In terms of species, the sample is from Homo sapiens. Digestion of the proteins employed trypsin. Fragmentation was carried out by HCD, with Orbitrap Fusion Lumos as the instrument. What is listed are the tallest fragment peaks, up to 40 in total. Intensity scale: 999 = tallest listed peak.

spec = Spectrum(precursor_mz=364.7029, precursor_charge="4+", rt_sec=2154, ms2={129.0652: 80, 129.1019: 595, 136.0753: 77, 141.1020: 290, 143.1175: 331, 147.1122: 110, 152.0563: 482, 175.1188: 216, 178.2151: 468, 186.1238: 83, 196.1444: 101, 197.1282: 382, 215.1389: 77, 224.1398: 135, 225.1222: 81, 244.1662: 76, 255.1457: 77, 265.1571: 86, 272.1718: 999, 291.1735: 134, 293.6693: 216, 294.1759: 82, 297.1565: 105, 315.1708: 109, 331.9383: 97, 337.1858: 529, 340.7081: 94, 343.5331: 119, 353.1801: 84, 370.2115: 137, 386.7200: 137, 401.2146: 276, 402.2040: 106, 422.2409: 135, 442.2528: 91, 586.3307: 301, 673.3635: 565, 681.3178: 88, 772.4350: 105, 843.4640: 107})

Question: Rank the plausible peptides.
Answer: QLEK(+114.04)AVSGKEPR - 99%

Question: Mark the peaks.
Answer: [(175.12, "y1 +R"), (272.17, "y2 +P"), (401.21, "y3 +E"), (265.16, "y4++ +K"), (586.33, "y5 +G"), (293.67, "y5++"), (673.36, "y6 +S"), (337.19, "y6++"), (225.12, "y6+++"), (772.44, "y7 +V"), (386.72, "y7++"), (843.46, "y8 +A"), (422.24, "y8++"), (255.15, "y2-NH3"), (224.14, "b2-H2O"), (353.18, "b3-H2O"), (186.12, "int(GK)")]

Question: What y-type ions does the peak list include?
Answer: y1, y2, y3, y4, y5, y6, y7 and y8.

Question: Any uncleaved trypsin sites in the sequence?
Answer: 1, C-terminal to K9.

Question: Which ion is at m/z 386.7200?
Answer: At m/z 386.7200 the ion is y7++, which denotes the last 7 residues (VSGKEPR), charge 2+.